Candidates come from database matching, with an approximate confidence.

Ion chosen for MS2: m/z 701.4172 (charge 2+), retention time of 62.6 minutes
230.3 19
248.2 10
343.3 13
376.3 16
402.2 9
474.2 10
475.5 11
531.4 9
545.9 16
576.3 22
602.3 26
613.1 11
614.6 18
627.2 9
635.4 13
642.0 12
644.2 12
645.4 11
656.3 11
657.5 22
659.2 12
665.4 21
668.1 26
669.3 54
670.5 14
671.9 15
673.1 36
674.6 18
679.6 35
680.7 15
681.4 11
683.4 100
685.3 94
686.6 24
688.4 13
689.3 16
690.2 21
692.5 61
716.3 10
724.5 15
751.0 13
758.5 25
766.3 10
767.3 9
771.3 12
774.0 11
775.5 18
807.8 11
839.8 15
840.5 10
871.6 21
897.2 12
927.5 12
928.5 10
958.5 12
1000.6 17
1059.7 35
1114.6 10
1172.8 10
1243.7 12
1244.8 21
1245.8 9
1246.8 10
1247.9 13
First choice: [TMT6plex]-LTSGK[Acetyl]LENLR
Confidence: very high, 99%
Calculated mass: 1400.8190 Da
Precursor error: +0.6 ppm
Measured neutral mass: 1400.820 Da
Residues whose order the peaks leave open: S3-K5, L6-E7, L9-R10
Matched peaks: 402.2 is y3 | 644.2 is y5 | 958.5 is y8 | 1059.7 is y9 | 343.3 is b1 | 758.5 is b5 | 1000.6 is b7 | 1114.6 is b8 | 531.4 is b3 or y4 | 871.6 is y7 or b6 | 692.5 is precursor-H2O^2

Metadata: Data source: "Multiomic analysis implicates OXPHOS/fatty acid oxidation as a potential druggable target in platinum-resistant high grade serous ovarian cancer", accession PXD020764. Source organism: Homo sapiens. Experimental condition: material: cells; health: high grade serous ovarian cancer; extract: acetyl-lysine peptide enrichment (acetylome); multiplexed conditions: cell line pairs (platinum-sensitive and resistant), carboplatin 8 h, 24 h or vehicle, plus bridge channel. Cleavage enzyme: trypsin. Mass spectrometer Orbitrap Fusion, fragmentation CID. MS2 resolution: low (0.5 m/z tolerance).